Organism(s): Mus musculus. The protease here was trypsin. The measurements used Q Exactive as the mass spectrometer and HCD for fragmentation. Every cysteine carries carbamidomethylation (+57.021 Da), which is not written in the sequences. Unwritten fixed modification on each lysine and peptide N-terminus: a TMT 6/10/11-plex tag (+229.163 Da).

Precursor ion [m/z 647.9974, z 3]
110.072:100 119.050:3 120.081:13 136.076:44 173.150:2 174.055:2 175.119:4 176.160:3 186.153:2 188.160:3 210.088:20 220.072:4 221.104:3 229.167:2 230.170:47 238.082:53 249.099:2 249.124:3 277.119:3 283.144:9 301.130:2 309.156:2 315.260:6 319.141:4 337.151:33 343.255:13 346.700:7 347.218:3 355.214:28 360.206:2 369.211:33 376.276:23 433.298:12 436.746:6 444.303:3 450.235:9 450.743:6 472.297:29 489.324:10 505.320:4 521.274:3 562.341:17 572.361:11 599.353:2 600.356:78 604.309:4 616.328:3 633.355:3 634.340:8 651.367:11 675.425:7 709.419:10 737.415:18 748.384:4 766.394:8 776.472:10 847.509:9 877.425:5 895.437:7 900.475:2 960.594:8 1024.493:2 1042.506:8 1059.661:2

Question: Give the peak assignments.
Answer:
ion	m/z
y1	376.276
y2	433.298
y3	651.367
y4	766.394
y5	895.437
y6	1042.506
b1	343.255
b2	472.297
b3	600.356
b4	737.415
b4^2+	369.211
b5	900.475
b5^2+	450.743
y3-H2O	633.355
y3-NH3	634.340
y4-H2O	748.384
y5-H2O	877.425
y6-H2O	1024.493
b4-H2O^2+	360.206
a1	315.260
a2	444.303
a3	572.361
a4	709.419
internal FE-CO	249.124
internal FE	277.119
internal HY	301.130
H immonium	110.072
F immonium	120.081
Y immonium	136.076
whole tag	230.170

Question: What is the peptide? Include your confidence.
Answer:
- IEQHYFEDW[Dioxidation]GK 90%